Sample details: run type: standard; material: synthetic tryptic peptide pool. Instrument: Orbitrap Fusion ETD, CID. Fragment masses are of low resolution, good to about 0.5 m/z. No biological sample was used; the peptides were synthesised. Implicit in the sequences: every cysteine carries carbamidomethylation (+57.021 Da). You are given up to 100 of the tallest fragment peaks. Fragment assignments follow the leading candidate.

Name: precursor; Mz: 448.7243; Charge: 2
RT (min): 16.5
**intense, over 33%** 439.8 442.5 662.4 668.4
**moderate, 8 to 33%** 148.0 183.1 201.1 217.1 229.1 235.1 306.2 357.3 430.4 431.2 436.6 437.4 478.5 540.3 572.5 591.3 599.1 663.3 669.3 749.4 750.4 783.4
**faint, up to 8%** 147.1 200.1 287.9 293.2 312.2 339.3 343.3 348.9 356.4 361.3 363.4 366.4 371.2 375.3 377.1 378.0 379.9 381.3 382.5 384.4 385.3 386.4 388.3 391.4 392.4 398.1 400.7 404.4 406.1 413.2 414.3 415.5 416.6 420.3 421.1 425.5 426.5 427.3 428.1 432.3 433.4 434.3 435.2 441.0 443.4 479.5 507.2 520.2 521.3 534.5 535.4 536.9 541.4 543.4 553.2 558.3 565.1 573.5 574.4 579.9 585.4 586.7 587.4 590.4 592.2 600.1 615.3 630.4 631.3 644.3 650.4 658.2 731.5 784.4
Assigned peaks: 148.0 y1 +E, 235.1 y2 +S, 306.2 y3 +A, 540.3 y5 +YA, 668.4 y6 +K, 783.4 y7 +D, 229.1 b2 +LD, 357.3 b3 +K, 591.3 b5 +YA, 662.4 b6 +A, 749.4 b7 +S, 217.1 y2-H2O, 201.1 a2, 439.8 p-H2O^2, 541.4 y5 isotope, 592.2 b5 isotope, 663.3 b6 isotope, 669.3 y6 isotope, 750.4 b7 isotope, 784.4 y7 isotope
Call: LDKYAASE
ID confidence: 99%
Modifications: none; Elemental formula: C39H61N9O15; Theoretical neutral mass: 895.4287 Da; Precursor mass error: +5.9 ppm; Intensity explained: 50%